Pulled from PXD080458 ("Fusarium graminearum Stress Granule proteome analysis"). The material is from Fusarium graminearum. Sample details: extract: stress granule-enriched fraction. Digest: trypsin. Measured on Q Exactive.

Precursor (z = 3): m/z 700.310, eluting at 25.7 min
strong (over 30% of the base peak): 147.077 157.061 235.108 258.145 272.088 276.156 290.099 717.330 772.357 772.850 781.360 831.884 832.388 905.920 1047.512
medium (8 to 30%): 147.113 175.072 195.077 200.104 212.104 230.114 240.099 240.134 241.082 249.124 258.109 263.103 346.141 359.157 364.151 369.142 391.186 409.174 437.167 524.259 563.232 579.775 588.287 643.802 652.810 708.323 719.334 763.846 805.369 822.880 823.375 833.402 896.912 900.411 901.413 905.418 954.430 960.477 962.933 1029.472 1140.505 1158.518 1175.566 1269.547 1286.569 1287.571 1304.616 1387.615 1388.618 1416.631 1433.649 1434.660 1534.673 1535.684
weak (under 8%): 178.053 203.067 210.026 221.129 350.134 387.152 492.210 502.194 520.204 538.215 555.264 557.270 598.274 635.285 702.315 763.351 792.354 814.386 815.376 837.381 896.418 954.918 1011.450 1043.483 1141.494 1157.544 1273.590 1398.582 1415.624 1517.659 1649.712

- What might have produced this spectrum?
  SSDFTQEEQSQLRGDDEK
Confidence in the match: high

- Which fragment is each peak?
  147.113 = y1, 276.156 = y2, 391.186 = y3, 563.232 = y5, 719.334 = y6, 960.477 = y8, 1047.512 = y9, 524.259 = y9++, 1175.566 = y10, 588.287 = y10++, 1304.616 = y11, 652.810 = y11++, 1433.649 = y12, 717.330 = y12++, 781.360 = y13++, 831.884 = y14++, 905.418 = y15++, 962.933 = y16++, 175.072 = b2, 290.099 = b3, 437.167 = b4, 538.215 = b5, 258.145 = y2-H2O, 579.775 = y10-NH3++, 643.802 = y11-H2O++, 1416.631 = y12-NH3, 708.323 = y12-H2O++, 772.357 = y13-H2O++, 772.850 = y13-NH3++, 822.880 = y14-H2O++, 823.375 = y14-NH3++, 896.418 = y15-H2O++, 896.912 = y15-NH3++, 157.061 = b2-H2O, 272.088 = b3-H2O, 520.204 = b5-H2O, 147.077 = a2, 409.174 = a4, 203.067 = int SD, 212.104 = int TQ-H2O, 221.129 = int FT-CO, 230.114 = int TQ, 235.108 = int DF-CO, 240.099 = int QE-H2O, 249.124 = int FT, 258.109 = int QE, 263.103 = int DF, 346.141 = int DFT-H2O, 350.134 = int SDF, 359.157 = int TQE, 364.151 = int DFT, 369.142 = int QEE-H2O, 387.152 = int QEE, 492.210 = int DFTQ, 832.388 = y14++ isotope, 905.920 = y15++ isotope, 1434.660 = y12 isotope

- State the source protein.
  AB hydrolase-1 domain-containing protein (FUG_LOCUS402510, A0A4E9E572, Gibberella zeae), residues 174 to 191; number of other genes with the same peptide: 1.

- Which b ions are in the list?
  b2, b3, b4 and b5.

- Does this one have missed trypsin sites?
  The count is 1, after R13.